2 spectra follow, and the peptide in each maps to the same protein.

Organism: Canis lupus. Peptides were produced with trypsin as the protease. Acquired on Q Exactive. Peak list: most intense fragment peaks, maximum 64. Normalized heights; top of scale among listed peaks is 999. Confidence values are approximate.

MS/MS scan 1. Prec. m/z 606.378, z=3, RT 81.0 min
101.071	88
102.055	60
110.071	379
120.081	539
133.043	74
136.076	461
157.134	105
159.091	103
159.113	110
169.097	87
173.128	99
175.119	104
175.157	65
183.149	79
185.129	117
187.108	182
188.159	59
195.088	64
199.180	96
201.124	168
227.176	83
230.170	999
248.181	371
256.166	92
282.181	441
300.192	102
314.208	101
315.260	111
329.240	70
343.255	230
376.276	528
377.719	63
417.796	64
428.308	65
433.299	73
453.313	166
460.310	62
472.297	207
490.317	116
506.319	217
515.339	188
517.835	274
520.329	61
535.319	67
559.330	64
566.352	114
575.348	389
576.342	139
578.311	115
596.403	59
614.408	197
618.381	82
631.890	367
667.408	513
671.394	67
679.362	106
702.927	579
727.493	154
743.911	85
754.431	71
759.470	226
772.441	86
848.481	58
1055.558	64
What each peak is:
* 376.276 = y1 +K(tmt)
* 417.796 = y3^2 +TK(tmt)
* 453.313 = y4^2 +A
* 517.835 = y5^2 +E
* 575.348 = y6^2 +D
* 631.890 = y7^2 +I
* 667.408 = y8^2 +A
* 702.927 = y9^2 +A
* 759.470 = y10^2 +L
* 187.108 = b2 +VS
* 300.192 = b3 +L
* 169.097 = b2-H2O
* 282.181 = b3-H2O
* 159.113 = a2
* 256.166 = int(LAA)
* 314.208 = int(SLL)
* 102.055 = imm E
* 230.170 = intact tag
Rank 1: VSLLAAIDEATK(tmt)K(tmt)
ID confidence: confident, 99%

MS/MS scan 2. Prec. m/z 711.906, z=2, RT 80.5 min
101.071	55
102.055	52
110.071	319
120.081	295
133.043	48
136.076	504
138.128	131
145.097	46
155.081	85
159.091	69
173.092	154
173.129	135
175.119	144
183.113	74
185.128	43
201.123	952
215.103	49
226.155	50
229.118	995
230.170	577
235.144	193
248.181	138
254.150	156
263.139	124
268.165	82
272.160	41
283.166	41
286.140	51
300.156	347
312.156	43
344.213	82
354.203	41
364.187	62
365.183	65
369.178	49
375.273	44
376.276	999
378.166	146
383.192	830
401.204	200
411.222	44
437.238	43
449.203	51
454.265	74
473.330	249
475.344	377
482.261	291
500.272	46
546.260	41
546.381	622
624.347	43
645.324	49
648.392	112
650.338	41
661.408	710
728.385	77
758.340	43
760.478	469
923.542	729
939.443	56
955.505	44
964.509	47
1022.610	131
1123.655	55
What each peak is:
* 376.276 = y1 +K(tmt)
* 475.344 = y2 +V
* 546.381 = y3 +A
* 661.408 = y4 +D
* 760.478 = y5 +V
* 923.542 = y6 +Y
* 1022.610 = y7 +V
* 1123.655 = y8 +T
* 229.118 = b2 +DL
* 300.156 = b3 +A
* 401.204 = b4 +T
* 500.272 = b5 +V
* 383.192 = b4-H2O
* 482.261 = b5-H2O
* 645.324 = b6-H2O
* 201.123 = a2
* 272.160 = a3
* 145.097 = int(AT-CO)
* 155.081 = int(AT-H2O)
* 173.092 = int(AT)
* 185.128 = int(LA)
* 215.103 = int(VD)
* 235.144 = int(VY-CO)
* 263.139 = int(VY)
* 286.140 = int(VDA)
* 364.187 = int(TVY)
* 378.166 = int(YVD)
* 449.203 = int(YVDA)
* 136.076 = imm Y
* 230.170 = intact tag
Rank 1: DLATVYVDAVK(tmt)
ID confidence: confident, 99%

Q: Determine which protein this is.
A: Apolipoprotein A-I (APOA1, P02648).

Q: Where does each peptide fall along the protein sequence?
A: DLATVYVDAVK (36-46), VSLLAAIDEATKK (250-262).

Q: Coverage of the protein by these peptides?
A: Of the 266 residues in the protein, the peptides cover 24, or 9%.